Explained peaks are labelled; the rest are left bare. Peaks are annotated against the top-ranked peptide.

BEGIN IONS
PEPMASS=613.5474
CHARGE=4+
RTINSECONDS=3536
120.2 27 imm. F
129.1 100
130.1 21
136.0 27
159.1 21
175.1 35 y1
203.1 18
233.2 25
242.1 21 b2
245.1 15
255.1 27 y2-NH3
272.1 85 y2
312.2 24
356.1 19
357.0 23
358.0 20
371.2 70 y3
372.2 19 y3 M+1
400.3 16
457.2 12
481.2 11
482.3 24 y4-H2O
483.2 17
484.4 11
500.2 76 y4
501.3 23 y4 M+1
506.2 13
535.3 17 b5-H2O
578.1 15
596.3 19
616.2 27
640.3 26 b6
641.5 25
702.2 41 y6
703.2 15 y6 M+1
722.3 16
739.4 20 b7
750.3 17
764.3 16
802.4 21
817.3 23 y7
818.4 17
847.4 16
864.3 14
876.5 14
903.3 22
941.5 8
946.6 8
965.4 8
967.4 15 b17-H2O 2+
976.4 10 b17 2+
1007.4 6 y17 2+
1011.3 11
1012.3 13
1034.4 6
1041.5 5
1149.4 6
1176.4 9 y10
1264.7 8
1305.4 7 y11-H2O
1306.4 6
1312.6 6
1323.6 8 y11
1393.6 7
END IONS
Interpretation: KLPVDSVFNKFDDEDSDEVPR
Conf.: 99%
PTMs: none
Calculated monoisotopic mass: 2450.1601 Da
Error: +0.1 ppm
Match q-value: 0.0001
Order not fixed by the main ion series: K1-L2, P3-V4, D5-S6, F8-K10, D12-E14, S16-D17

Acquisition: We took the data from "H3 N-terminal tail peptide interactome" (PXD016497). The sample is from Xenopus laevis. Recorded for this sample: material: egg extract; extract: biotinylated H3.3 N-terminal tail peptide pull-down, streptavidin beads. For digestion, trypsin was used. Instrument: Orbitrap Fusion; fragmentation: HCD. Fragment tolerance: 0.5 m/z.